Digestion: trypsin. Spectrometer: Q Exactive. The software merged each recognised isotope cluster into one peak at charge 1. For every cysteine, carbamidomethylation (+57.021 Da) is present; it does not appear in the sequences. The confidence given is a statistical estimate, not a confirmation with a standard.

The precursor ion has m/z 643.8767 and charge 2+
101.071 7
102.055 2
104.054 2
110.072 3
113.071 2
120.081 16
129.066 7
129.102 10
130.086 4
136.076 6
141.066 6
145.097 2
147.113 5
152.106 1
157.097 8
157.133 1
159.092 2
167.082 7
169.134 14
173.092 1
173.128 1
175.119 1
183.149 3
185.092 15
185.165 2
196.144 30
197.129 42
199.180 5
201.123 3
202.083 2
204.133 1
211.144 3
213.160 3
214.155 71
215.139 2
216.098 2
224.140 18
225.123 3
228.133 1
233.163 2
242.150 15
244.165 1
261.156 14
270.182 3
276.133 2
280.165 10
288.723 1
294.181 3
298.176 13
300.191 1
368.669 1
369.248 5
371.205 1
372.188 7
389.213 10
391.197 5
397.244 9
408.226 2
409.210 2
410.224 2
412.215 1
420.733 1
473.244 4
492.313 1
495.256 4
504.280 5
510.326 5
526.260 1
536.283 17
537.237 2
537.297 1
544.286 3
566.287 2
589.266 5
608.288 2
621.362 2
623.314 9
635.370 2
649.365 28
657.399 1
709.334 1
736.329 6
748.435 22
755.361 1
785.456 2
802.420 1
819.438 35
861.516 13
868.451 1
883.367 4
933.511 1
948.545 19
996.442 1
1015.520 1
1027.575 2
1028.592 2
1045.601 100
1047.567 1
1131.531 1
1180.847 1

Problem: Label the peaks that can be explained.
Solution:
- 101.07: a1
- 120.08: Imm-F
- 129.10: y1-H2O
- 130.09: y1-NH3
- 147.11: y1
- 157.10: internal-PS-CO
- 167.08: internal-PS-H2O
- 173.13: internal-SL-CO
- 183.15: internal-LP-CO
- 185.09: internal-PS
- 185.17: internal-LV-CO
- 201.12: internal-SL
- 204.13: y2
- 211.14: internal-LP
- 213.16: internal-LV
- 214.16: a2
- 224.14: b2-H2O
- 225.12: b2-NH3
- 242.15: b2
- 261.16: y3
- 276.13: internal-FQ
- 280.17: internal-LPS-H2O
- 298.18: internal-LPS
- 300.19: internal-SLV
- 371.21: y4-H2O
- 372.19: y4-NH3
- 389.21: y4
- 397.24: internal-PSLV
- 408.23: b4-H2O
- 409.21: b4-NH3
- 510.33: internal-PSLVL
- 536.28: y5
- 621.36: b6-NH3
- 649.37: y6
- 657.40: internal-PSLVLF
- 748.44: y7
- 861.52: y8
- 948.55: y9
- 1045.60: y10

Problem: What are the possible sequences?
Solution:
1. QLPSLVLFQGGK (high, 99%)

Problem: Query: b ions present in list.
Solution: b2.

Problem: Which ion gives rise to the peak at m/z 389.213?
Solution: The ion y4 accounts for m/z 389.213: the last 4 residues (QGGK), charge 1+.

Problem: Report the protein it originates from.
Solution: Thioredoxin-related transmembrane protein 2-B (tmx2b, Q6IQC7), residues 216 to 227.

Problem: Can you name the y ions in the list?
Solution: y1, y2, y3, y4, y5, y6, y7, y8, y9 and y10.